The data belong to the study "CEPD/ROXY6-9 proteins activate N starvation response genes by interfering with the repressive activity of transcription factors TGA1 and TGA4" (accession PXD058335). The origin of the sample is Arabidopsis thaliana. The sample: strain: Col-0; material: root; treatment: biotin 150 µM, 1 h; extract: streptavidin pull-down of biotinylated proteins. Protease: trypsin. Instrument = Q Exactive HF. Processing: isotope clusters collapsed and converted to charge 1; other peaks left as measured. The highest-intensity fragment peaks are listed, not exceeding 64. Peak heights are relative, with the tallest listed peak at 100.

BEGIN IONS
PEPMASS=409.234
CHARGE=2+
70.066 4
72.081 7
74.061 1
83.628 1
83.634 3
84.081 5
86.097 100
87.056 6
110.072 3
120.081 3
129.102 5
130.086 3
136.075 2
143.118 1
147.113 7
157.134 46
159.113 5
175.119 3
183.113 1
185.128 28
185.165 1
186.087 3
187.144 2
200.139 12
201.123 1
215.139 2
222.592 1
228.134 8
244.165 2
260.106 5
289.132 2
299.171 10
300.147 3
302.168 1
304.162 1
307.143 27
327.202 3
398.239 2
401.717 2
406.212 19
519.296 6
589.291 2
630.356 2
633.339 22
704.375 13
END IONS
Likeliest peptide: LANIVC[+57.0215]K
Estimated confidence: 99%
Formula: C35H64N10O10S
Explained intensity: 88%
Bond coverage: 6 of 6
Labelled peaks:
- 72.08: immonium V
- 84.08: immonium K-NH3
- 86.10: immonium L/I
- 87.06: immonium N
- 129.10: y1-H2O
- 130.09: y1-NH3
- 147.11: y1
- 157.13: a2
- 185.13: b2
- 186.09: int AN
- 200.14: int NI-CO
- 228.13: int NI
- 260.11: int VC[+57.0215]
- 289.13: y2-H2O
- 299.17: b3
- 307.14: y2
- 327.20: int NIV
- 398.24: int ANIV
- 406.21: y3
- 519.30: y4
- 633.34: y5
- 704.38: y6